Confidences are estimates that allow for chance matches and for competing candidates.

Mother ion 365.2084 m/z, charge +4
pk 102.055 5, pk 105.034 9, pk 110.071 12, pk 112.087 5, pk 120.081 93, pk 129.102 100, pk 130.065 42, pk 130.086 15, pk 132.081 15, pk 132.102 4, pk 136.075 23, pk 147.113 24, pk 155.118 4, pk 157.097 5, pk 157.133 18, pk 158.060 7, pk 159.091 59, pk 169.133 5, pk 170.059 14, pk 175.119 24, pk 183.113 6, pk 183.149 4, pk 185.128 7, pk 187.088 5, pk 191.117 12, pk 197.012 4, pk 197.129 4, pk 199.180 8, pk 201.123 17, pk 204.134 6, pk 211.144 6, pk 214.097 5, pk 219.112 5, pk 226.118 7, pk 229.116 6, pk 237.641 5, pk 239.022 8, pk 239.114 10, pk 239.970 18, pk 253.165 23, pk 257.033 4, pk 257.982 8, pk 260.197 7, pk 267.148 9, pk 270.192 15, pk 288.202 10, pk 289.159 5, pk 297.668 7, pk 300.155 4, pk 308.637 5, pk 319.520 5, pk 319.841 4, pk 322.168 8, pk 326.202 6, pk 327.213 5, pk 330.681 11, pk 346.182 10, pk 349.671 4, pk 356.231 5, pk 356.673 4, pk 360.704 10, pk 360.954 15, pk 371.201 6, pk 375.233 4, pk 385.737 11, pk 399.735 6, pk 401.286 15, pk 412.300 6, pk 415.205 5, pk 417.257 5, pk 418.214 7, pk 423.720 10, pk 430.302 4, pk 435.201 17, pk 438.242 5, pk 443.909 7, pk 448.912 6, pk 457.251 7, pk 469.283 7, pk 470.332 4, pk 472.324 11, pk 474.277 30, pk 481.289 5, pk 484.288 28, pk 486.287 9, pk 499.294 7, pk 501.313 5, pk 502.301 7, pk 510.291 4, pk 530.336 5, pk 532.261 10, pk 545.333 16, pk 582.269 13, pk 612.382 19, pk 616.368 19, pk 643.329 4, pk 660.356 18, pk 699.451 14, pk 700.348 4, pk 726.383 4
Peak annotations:
175.119  y1 +R
288.202  y2 +L
545.333  y5 +TVG
423.720  y7(2+) +DW
499.294  b4
612.382  b5 +L
457.251  b7(2+) +DW
270.192  y2-18
327.213  y3-18
360.704  prec-18(4+)
360.954  prec-17(4+)
102.055  immonium E
112.087  immonium R-17
159.091  immonium W
Peptide candidates:
1) KLEQLDWTVGLR: highly likely
Calculated mass: 1456.8038 Da; Cleavages seen: 5 of 11; Protein: Gem-associated protein 4 (GEMIN4, P57678); Position in protein: 762-773; Taxon: Homo sapiens

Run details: The study's record names Homo sapiens and Mus musculus. Digestion: trypsin. Mass spectrometer: Q Exactive.